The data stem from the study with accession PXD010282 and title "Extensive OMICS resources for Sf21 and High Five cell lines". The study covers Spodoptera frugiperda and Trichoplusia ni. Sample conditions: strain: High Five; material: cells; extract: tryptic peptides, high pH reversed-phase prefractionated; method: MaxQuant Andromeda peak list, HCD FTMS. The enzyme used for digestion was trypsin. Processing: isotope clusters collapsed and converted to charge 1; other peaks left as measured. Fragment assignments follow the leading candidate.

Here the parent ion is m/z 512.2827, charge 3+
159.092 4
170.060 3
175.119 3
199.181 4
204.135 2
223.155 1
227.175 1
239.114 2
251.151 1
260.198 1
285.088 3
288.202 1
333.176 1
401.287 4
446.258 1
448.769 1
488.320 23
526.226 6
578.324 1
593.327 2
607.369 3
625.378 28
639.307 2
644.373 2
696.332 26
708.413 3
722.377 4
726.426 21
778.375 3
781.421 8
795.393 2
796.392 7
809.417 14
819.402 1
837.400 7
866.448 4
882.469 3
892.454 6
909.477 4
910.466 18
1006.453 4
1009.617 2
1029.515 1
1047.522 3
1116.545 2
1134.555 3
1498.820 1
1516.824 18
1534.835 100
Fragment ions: [(175.12, "y1"), (199.18, "internal LI-CO"), (227.18, "internal LI"), (239.11, "internal TH"), (288.20, "y2"), (401.29, "y3"), (448.77, "y8++"), (488.32, "y4"), (526.23, "b4"), (607.37, "y5-H2O"), (625.38, "y5"), (639.31, "b5"), (696.33, "b6"), (708.41, "y6-H2O"), (726.43, "y6"), (781.42, "a7"), (809.42, "b7"), (882.47, "a8"), (892.45, "b8-H2O"), (910.47, "b8"), (1009.62, "y9"), (1029.52, "b9-H2O"), (1047.52, "b9"), (1116.55, "b10-H2O"), (1134.56, "b10"), (1534.84, "precursor")]
Interpretation: (pyro)-QREELGITHSLIR (secure)
Mods: cyclisation to pyroglutamate on the N-terminus | Calculated monoisotopic mass: 1533.8263 Da | Share of listed intensity explained: 78% | Protein match: cystathionine gamma-lyase (LOC113502164, A0A7E5WG34) | Protein positions: 358-370 | Protein's organism: Trichoplusia ni | Observed mass: 1533.826 Da